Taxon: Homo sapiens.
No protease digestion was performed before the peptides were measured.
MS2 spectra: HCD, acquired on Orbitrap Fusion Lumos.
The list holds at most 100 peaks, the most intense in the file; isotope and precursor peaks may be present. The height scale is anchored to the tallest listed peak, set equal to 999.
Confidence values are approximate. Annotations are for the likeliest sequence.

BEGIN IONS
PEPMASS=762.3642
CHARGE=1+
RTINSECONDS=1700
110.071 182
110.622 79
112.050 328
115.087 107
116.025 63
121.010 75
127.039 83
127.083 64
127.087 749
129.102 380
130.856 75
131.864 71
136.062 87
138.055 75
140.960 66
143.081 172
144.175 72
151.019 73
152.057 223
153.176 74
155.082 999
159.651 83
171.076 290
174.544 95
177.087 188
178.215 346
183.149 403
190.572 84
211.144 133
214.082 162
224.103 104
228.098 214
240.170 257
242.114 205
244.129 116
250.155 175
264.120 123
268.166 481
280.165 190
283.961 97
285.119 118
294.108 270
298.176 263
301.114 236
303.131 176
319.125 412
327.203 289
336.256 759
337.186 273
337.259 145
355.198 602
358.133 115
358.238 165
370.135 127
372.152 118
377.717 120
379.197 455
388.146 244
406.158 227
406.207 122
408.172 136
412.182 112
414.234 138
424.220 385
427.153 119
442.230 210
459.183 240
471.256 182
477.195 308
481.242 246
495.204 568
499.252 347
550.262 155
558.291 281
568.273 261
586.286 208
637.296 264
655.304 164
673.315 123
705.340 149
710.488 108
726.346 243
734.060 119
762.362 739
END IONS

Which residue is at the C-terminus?
Alanine, A.

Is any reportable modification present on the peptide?
No.

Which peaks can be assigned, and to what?
- 127.087: a2
- 155.082: b2
- 177.087: y2
- 240.170: a3
- 264.120: y3
- 268.166: b3
- 280.165: int PIS-H2O
- 298.176: int PIS
- 303.131: y4-H2O
- 319.125: int SSGS
- 327.203: a4
- 337.186: b4-H2O
- 355.198: b4
- 408.172: y5
- 414.234: a5
- 424.220: b5-H2O
- 442.230: b5
- 471.256: a6
- 477.195: y6-H2O
- 481.242: b6-H2O
- 495.204: y6
- 499.252: b6
- 558.291: a7
- 568.273: b7-H2O
- 586.286: b7
- 655.304: b8-H2O
- 673.315: b8
- 705.340: y8
- 762.362: prec

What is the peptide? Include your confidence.
GPISSGSSA [99%]

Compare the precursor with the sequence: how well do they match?
That is an error of +1.8 ppm, since the calculated m/z is 762.3628.

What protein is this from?
Prelamin-A/C (LMNA, P02545), residues 609 to 617.